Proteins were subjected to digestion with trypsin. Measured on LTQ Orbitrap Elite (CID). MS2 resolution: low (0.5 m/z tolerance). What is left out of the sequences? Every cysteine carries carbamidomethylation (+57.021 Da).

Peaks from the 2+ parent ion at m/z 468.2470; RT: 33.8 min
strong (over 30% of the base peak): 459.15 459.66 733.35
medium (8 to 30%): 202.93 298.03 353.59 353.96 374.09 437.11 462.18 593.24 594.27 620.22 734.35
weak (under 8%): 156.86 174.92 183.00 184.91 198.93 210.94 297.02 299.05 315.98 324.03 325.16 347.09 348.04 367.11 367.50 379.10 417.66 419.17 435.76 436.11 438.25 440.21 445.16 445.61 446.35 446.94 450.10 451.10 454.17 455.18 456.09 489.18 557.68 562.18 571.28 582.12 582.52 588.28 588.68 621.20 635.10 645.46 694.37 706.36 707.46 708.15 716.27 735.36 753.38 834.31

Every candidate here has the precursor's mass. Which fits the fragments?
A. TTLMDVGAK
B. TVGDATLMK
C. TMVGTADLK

Final answer: A, TTLMDVGAK.

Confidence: 98%
Explained peaks: 374.09: y4, 489.18: y5, 620.22: y6, 733.35: y7, 834.31: y8, 417.66: y8++, 202.93: b2, 562.18: b5, 716.27: y7-NH3, 298.03: b3-H2O, 419.17: a4, 459.15: precursor-H2O++, 621.20: y6 13C, 734.35: y7 13C